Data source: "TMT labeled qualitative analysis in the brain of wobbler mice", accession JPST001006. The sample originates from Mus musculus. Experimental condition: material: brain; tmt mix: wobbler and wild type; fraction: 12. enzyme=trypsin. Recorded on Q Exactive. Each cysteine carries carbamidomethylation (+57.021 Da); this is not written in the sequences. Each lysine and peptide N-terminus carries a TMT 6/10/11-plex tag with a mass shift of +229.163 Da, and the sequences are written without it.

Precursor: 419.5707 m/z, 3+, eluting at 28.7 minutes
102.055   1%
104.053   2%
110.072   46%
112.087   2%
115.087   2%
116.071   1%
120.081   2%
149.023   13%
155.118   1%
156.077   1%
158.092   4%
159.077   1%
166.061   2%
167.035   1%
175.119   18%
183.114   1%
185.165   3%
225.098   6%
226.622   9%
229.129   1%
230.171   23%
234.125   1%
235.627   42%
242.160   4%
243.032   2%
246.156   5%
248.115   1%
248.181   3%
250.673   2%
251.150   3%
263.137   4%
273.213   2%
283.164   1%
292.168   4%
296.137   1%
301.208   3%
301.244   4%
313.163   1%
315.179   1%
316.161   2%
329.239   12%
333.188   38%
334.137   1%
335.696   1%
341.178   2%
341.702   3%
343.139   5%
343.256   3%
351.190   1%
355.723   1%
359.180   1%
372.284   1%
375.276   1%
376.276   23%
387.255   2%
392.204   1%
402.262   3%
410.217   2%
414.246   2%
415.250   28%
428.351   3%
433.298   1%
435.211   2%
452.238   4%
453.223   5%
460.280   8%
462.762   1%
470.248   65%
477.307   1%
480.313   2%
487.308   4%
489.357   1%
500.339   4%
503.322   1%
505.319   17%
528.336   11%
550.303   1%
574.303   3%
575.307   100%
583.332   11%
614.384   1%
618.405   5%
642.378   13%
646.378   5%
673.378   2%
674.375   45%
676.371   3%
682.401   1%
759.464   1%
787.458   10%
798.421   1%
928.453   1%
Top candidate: VMDVIHSAR (high)
Calculated monoisotopic mass: 1255.6910 Da
Error: -0.6 ppm
Explained intensity: 70%
Bonds covered: 8 of 8
Source protein: CDP-diacylglycerol--glycerol-3-phosphate 3-phosphatidyltransferase, mitochondrial (Pgs1, Q8BHF7)
Position in protein: 304-312
Taxon: Mus musculus
Ions assigned: immonium M (104.053), immonium H (110.072), immonium R-NH3 (112.087), y1-NH3 (158.092), internal-SA (159.077), y1 (175.119), internal-HS (225.098), y4-H2O++ (226.622), y2-NH3 (229.129), tag ion (230.171), y4++ (235.627), y2 (246.156), internal-IH (251.150), y5-H2O++ (283.164), y5++ (292.168), internal-HSA (296.137), a1 (301.244), y3-H2O (315.179), y3-NH3 (316.161), b1 (329.239), y3 (333.188), y6++ (341.702), y4-H2O (452.238), y4-NH3 (453.223), b2 (460.280), b6++ (462.762), y4 (470.248), b3 (575.307), y5 (583.332), a4 (646.378), b4 (674.375), y6 (682.401), a5 (759.464), b5 (787.458)